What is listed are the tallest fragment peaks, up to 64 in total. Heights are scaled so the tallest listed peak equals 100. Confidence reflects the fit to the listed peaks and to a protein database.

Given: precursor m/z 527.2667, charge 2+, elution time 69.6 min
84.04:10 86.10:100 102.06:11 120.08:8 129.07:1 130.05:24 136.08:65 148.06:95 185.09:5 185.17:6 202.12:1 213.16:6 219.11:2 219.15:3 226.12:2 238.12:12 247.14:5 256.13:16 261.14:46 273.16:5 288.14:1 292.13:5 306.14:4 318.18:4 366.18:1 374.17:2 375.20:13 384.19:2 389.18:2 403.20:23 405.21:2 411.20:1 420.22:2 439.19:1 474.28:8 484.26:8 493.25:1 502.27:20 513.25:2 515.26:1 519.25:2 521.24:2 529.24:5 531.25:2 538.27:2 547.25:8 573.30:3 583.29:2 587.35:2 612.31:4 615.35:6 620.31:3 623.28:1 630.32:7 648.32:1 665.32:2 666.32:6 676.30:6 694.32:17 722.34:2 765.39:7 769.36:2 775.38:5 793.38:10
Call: AGYPSAFVIE
Confidence: confident
Alternatives: -
Modifications: none
Elemental formula: C50H72N10O15
Monoisotopic mass: 1052.5179 Da
From protein: Peptide hydrolase (SMACR_01126, A0A8S8ZU21)
Protein positions: 339-348
Residues whose order the peaks leave open: A1-G2, S5-A6
Ion assignments: 84.04: imm E-H2O, 86.10: imm L/I, 102.06: imm E, 120.08: imm F, 129.07: b2, 130.05: y1-H2O, 136.08: imm Y, 148.06: y1, 185.09: PS internal, 185.17: VI-CO internal, 213.16: VI internal, 219.11: AF internal, 219.15: FV-CO internal, 238.12: PSA-H2O internal, 247.14: FV internal, 256.13: PSA internal, 261.14: y2, 288.14: SAF-H2O internal, 292.13: b3, 306.14: SAF internal, 318.18: AFV internal, 389.18: b4, 403.20: PSAF internal, 405.21: SAFV internal, 502.27: PSAFV internal, 519.25: a6, 529.24: b6-H2O, 547.25: b6, 615.35: PSAFVI internal, 666.32: a7, 676.30: b7-H2O, 694.32: b7, 765.39: a8, 775.38: b8-H2O, 793.38: b8

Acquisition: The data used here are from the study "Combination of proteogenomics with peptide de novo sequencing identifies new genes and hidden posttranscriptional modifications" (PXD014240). Sample source (organism): Sordaria macrospora. Digestion protease: trypsin.